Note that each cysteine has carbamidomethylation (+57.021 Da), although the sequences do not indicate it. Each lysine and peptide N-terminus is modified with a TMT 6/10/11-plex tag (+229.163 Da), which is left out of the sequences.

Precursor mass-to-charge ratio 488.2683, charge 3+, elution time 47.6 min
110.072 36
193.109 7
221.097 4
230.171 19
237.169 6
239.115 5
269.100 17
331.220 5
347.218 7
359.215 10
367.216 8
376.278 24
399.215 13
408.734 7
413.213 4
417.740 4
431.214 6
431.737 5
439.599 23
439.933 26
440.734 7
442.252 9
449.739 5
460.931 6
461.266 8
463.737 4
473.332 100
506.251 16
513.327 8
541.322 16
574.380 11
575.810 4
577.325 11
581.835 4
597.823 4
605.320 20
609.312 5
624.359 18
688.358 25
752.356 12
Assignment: EM(+15.99)VM(+15.99)HTPK
Confidence in the match: near certain
Formula: C57[13C]8H109N13[15N]2O18S2 | Mass error: +7.2 ppm | Backbone bonds with an ion: 7 of 7 | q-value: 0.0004 | Taxon: Desulfitobacterium hafniense | Neutral mass: 1461.783 Da
What each peak is:
376.28  y1
473.33  y2
237.17  y2 2+
574.38  y3
359.22  b1
506.25  b2
605.32  b3
752.36  b4
347.22  y4-H2O 2+
442.25  b2-CH4SO
541.32  b3-CH4SO
688.36  b4-CH4SO
331.22  a1
577.33  a3
239.12  int(HT)
110.07  imm(H)
230.17  whole tag

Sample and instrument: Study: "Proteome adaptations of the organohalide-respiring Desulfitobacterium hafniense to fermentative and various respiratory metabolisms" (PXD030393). The sample material stems from Desulfitobacterium hafniense DCB-2. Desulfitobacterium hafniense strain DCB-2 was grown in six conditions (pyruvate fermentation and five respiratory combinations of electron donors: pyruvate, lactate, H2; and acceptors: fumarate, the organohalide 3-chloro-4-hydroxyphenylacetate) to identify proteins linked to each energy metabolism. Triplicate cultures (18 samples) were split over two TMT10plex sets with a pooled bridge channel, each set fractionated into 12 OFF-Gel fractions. Experimental condition: strain: DCB-2; material: cells; extract: OFF-Gel peptide fraction; fraction: 09. The protein sample was treated with trypsin for digestion. How were the spectra acquired? On Orbitrap Fusion Lumos, using HCD.